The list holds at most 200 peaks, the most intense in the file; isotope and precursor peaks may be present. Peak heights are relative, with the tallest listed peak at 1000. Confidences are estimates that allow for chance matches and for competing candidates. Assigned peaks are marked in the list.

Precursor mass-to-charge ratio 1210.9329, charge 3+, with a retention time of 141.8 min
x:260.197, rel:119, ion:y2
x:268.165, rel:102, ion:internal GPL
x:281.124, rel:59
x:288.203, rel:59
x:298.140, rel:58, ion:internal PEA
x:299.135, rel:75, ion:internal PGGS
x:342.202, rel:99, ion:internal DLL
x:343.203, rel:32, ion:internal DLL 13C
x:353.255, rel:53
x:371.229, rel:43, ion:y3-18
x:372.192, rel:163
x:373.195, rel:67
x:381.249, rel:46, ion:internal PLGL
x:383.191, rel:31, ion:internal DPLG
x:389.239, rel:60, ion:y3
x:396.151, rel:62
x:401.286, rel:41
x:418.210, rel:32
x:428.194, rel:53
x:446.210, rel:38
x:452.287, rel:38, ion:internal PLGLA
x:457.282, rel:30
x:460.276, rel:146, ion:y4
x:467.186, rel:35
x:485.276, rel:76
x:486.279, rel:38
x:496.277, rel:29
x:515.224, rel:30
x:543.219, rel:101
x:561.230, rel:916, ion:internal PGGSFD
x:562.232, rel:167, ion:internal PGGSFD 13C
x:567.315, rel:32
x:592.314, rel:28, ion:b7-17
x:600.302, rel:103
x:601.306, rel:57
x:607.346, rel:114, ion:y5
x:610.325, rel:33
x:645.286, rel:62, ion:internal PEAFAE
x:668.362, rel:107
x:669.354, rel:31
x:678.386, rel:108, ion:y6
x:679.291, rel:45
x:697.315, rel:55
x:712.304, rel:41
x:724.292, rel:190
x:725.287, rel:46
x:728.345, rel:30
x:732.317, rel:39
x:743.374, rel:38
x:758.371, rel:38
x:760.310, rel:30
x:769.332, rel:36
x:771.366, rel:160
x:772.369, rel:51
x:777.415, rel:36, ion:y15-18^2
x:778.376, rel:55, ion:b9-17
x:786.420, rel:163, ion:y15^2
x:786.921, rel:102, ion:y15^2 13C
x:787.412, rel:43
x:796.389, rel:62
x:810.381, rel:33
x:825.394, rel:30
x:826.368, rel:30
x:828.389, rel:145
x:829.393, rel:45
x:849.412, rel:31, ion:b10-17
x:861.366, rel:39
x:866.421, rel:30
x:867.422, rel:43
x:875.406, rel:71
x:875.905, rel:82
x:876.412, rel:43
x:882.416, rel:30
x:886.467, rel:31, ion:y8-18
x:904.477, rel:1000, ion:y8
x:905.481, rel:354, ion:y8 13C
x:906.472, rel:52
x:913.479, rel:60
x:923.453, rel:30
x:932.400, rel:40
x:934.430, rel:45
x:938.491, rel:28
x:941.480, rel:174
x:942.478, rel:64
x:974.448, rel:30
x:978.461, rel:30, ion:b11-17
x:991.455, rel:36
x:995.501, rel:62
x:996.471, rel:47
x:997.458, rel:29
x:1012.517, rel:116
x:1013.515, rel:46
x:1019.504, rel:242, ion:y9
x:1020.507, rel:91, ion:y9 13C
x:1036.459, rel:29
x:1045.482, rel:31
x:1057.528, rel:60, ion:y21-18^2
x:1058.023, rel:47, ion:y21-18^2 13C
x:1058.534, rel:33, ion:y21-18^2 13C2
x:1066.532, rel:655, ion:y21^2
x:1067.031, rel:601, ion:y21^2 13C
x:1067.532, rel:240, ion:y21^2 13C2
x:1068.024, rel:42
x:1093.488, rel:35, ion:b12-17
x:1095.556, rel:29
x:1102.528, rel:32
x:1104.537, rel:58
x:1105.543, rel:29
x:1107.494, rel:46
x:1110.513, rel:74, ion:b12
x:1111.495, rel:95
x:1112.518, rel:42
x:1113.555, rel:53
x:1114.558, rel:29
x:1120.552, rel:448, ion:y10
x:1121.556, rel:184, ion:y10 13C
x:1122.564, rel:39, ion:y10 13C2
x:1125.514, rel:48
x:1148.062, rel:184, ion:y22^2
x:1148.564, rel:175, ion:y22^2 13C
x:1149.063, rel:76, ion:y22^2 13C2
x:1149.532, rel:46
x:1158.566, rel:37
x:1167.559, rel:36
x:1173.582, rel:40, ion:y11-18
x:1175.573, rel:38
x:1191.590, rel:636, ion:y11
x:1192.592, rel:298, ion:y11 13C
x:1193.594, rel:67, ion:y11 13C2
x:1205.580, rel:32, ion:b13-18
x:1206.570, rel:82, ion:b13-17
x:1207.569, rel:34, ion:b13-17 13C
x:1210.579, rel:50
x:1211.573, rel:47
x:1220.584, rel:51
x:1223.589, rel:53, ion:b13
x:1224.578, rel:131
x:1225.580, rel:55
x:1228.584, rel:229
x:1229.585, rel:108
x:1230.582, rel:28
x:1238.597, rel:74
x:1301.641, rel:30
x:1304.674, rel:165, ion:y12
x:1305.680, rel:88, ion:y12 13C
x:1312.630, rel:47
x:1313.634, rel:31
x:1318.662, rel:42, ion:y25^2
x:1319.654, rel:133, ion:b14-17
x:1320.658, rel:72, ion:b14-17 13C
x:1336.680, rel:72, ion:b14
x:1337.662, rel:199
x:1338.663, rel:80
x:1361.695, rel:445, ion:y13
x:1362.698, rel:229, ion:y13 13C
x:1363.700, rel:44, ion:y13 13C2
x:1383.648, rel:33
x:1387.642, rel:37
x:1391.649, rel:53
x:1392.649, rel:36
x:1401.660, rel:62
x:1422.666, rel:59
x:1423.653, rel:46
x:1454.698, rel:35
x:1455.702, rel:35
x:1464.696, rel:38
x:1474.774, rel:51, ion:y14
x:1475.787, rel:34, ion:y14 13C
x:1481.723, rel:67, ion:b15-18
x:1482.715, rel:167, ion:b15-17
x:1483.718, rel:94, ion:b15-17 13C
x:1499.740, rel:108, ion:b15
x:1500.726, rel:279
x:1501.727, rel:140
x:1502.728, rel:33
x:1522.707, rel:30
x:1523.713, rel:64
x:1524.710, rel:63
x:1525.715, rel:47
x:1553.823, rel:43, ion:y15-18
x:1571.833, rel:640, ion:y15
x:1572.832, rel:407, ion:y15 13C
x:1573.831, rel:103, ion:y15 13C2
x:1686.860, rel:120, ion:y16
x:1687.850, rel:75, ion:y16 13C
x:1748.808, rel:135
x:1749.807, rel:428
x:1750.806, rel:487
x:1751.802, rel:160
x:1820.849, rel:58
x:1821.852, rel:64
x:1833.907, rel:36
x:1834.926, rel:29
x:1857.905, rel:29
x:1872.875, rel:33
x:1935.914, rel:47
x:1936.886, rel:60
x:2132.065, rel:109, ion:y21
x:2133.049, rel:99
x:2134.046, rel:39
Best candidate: VAGNGPLGEAEDLLYPGGSFDPLGLATDPEAFAELK [confident, 99%]
Theoretical neutral mass: 3629.7777 Da
Mass error: -0.2 ppm
Share of listed intensity explained: 58%
Cleavages seen: 19 of 35
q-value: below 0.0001

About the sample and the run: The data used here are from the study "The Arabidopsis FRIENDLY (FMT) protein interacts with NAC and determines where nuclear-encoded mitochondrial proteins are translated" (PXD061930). In terms of species, the sample is from Arabidopsis thaliana. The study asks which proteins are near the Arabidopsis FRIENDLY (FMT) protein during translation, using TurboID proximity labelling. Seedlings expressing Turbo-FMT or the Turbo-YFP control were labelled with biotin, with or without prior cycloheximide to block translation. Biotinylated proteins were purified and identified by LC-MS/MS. The protease used was trypsin. Mass spectrometer: Q Exactive Plus.